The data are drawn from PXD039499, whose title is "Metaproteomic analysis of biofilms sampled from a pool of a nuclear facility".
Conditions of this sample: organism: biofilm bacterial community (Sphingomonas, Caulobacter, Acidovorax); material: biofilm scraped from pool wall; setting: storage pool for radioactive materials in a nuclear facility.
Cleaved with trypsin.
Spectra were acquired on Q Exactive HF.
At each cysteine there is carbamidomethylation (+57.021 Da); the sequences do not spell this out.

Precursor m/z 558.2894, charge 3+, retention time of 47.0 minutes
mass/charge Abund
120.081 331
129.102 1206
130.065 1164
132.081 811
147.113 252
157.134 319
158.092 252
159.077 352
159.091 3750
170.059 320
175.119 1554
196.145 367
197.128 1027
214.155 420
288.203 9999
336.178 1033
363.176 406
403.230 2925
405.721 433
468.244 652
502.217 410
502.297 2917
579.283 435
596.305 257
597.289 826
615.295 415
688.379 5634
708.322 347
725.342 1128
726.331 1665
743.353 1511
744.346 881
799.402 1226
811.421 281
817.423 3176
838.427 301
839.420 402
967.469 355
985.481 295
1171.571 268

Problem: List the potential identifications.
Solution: QIKDEEIEWVDLR
How sure: 99%

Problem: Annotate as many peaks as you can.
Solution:
ion	m/z
y1	175.119
y2	288.203
y3	403.230
y4	502.297
y5	688.379
y6	817.423
b6	743.353
b8	985.481
b9	1171.571
y1-NH3	158.092
y5-NH3^2	336.178
y6-H2O	799.402
b4-NH3	468.244
b5-H2O	596.305
b5-NH3	597.289
b6-H2O	725.342
b6-NH3	726.331
b6-H2O^2	363.176
b7-H2O	838.427
b7-NH3	839.420
b8-H2O	967.469
a2	214.155
internal KDEE	502.217
imm(W)	159.091

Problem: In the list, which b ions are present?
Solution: b6, b8 and b9.

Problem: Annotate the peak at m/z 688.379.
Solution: The peak at m/z 688.379 is assigned to y5, which represents the last 5 residues (WVDLR), charge 1+.

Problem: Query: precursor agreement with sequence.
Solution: The theoretical m/z is 558.2895, which gives an error of -0.3 ppm.